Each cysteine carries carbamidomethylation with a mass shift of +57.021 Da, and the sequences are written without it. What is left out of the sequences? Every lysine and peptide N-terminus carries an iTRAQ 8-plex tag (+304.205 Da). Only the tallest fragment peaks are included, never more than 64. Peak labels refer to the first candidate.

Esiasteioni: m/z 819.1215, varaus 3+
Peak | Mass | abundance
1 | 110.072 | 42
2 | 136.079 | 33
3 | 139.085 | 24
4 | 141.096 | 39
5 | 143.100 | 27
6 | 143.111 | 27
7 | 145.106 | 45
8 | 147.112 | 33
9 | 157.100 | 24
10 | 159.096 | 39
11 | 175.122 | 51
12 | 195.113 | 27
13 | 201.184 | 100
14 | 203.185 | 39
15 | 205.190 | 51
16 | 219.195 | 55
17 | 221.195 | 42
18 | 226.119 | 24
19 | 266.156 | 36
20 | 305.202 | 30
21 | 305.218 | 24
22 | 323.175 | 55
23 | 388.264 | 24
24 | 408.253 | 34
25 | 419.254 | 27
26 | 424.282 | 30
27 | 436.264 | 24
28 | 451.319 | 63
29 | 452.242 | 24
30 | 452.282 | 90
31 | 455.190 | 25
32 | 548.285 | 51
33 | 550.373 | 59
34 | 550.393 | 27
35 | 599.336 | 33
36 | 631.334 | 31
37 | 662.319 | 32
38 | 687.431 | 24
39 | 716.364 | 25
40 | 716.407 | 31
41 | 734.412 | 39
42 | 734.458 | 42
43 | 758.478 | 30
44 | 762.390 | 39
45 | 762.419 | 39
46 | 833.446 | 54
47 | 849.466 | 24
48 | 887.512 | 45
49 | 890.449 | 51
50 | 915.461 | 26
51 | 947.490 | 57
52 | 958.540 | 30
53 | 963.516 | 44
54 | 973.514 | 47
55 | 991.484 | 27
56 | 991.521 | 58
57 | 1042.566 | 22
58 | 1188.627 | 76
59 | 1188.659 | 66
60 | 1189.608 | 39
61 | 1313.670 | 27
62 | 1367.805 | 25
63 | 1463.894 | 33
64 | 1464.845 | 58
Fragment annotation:
| m/z | ion |
|---|---|
| 451.319 | y1 |
| 550.393 | y2 |
| 758.478 | y4 |
| 887.512 | y5 |
| 1367.805 | y11 |
| 1464.845 | y12 |
| 452.282 | b1 |
| 762.419 | b3 |
| 833.446 | b4 |
| 991.521 | b6 |
| 1313.670 | b10 |
| 973.514 | b6-18 |
| 424.282 | a1 |
| 734.412 | a3 |
| 226.119 | PAG internal |
| 110.072 | imm H |
Possible identities:
- FFYAGTPPAGLAAEAHVK - 0.99
Modified residues: only the fixed ones | Chemical formula: C102[13C]14H175N27[15N]2O29 | Mass error: -3.8 ppm | Matched intensity: 28% | Bonds covered: 10 of 17 | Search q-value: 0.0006 | Taxon: Felis catus | Precursor neutral mass: 2454.343 Da | Order not fixed by the main ion series: F2-Y3, G5-T6, P8-G10, L11-A13, A15-H16

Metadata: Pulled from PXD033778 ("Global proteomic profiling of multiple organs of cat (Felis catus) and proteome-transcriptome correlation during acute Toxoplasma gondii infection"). Taxon: Felis catus. Conditions of this sample: time: 7 days post-infection. Digestion: trypsin. These spectra were measured on TripleTOF 5600.